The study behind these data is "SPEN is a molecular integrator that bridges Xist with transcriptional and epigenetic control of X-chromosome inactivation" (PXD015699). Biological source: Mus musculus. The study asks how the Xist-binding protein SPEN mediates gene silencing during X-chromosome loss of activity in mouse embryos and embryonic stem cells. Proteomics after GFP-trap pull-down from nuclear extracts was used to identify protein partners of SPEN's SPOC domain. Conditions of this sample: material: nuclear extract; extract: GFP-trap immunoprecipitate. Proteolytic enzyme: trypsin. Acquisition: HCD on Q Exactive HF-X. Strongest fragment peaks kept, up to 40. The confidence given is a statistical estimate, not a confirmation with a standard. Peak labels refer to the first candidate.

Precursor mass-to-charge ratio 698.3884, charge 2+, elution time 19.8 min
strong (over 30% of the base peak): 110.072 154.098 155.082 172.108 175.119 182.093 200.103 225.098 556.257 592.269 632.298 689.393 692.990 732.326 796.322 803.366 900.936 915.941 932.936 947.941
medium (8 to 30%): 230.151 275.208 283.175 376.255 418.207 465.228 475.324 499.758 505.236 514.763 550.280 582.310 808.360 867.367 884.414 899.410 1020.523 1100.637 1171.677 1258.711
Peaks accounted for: 275.208 y2 +KK; 376.255 y3 +T; 475.324 y4 +V; 1100.637 y11; 1171.677 y12 +A; 1258.711 y13 +S; 225.098 b2 +HS; 808.360 b9; 1020.523 b11 +IV; 110.072 H immonium
Rank 1: HSAGGGNVQIVTKK
Assignment confidence: 0.99
Next best: none found
Modified residues: none
Chemical formula: C59H102N20O19
Theoretical neutral mass: 1394.7630 Da
Precursor error: -0.5 ppm
Share of listed intensity explained: 17%
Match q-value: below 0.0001
Residues whose order the peaks leave open: G4-Q9